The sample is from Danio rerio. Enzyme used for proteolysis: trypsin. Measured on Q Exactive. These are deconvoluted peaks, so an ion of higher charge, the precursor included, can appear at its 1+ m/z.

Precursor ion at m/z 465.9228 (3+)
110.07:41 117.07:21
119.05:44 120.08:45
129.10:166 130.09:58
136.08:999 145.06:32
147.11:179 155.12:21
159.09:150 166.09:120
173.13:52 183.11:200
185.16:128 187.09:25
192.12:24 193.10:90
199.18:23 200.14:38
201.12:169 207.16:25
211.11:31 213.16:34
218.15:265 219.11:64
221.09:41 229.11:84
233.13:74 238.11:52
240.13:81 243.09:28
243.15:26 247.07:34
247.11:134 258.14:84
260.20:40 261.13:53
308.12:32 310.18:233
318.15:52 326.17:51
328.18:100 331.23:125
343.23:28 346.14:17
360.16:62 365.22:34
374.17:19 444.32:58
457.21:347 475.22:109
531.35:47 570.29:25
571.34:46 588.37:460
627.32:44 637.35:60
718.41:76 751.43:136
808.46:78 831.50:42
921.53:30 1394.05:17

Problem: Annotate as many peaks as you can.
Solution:
mz,ion
117.07,int. GS-CO
129.10,y1-H2O
130.09,y1-NH3
136.08,imm Y
145.06,int. GS
147.11,y1
193.10,int. GY-CO
200.14,y2-H2O
201.12,a2
211.11,b2-H2O
218.15,y2
221.09,int. GY
233.13,int. M[Oxidation]L-CO
240.13,int. GSL-H2O
247.11,int. VM[Oxidation]
258.14,int. GSL
261.13,int. M[Oxidation]L
308.12,int. YGS
310.18,b3-H2O
318.15,int. M[Oxidation]LG
328.18,b3
331.23,y3
444.32,y4
457.21,b4-H2O
475.22,b4
531.35,y5
570.29,b5-H2O
571.34,y6-NH3
588.37,y6
627.32,b6-H2O
751.43,y7
808.46,y8

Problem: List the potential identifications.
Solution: EVVM[Oxidation]LGYGSLIAK
Confidence: 99%
Lower-ranked matches: none found

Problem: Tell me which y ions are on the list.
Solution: y1, y2, y3, y4, y5, y6, y7 and y8.

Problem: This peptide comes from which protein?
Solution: Vitellogenin 6 precursor (vtg6, A0A8M1NG90), residues 444 to 456 (not unique: other genes encoding it, 4).

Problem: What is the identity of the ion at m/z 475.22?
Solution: mz=475.22; ion=b4; description=the first 4 residues (EVVM), charge 1+

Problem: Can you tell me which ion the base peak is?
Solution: Peak at m/z 136.08, assigned imm Y: the immonium ion of tyrosine.